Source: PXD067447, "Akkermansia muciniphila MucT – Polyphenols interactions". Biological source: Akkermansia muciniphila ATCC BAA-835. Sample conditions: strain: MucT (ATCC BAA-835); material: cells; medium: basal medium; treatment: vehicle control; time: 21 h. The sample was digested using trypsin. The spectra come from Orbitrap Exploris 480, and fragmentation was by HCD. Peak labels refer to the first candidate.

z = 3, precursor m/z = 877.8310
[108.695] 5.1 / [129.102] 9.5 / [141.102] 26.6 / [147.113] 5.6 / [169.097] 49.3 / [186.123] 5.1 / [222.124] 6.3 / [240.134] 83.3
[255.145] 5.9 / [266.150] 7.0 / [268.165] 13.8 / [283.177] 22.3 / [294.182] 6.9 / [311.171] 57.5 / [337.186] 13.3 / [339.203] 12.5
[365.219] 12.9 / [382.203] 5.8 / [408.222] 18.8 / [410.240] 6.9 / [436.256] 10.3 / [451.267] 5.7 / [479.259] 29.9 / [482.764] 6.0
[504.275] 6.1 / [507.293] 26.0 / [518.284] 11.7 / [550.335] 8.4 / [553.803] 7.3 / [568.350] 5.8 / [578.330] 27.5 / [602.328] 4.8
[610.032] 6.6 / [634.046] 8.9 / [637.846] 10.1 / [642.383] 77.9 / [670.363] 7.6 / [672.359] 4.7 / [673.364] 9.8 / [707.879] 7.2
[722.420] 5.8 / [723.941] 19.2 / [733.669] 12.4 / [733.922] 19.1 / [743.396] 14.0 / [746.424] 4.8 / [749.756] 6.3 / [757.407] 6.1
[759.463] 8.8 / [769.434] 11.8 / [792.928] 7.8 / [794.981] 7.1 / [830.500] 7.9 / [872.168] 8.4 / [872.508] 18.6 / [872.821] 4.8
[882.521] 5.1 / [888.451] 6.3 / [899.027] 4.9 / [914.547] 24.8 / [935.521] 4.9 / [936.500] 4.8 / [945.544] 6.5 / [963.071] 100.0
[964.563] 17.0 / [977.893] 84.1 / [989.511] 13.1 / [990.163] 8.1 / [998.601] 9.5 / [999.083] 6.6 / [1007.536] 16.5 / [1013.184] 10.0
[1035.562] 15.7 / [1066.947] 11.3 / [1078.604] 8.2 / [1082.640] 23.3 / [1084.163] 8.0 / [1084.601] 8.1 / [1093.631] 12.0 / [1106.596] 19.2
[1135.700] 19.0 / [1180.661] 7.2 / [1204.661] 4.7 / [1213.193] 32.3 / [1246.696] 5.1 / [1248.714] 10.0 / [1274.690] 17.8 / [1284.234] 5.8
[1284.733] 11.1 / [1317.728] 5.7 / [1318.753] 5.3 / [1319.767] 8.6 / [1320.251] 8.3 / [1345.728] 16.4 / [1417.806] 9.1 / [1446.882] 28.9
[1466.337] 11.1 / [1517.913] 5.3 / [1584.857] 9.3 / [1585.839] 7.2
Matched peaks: 670.36 y7 | 769.43 y8 +V | 882.52 y9 +L | 872.51 y17²⁺ | 888.45 b8 | 1180.66 b23²⁺ | 255.15 y2-NH3 | 1319.77 y13-NH3 | 872.17 parent-NH3³⁺
Proposed peptides:
- LAAEFAERPPRGEIVLLVGGVNAPR (confidence 60%)
- other (confidence 40%)
Precursor neutral mass: 2630.471 Da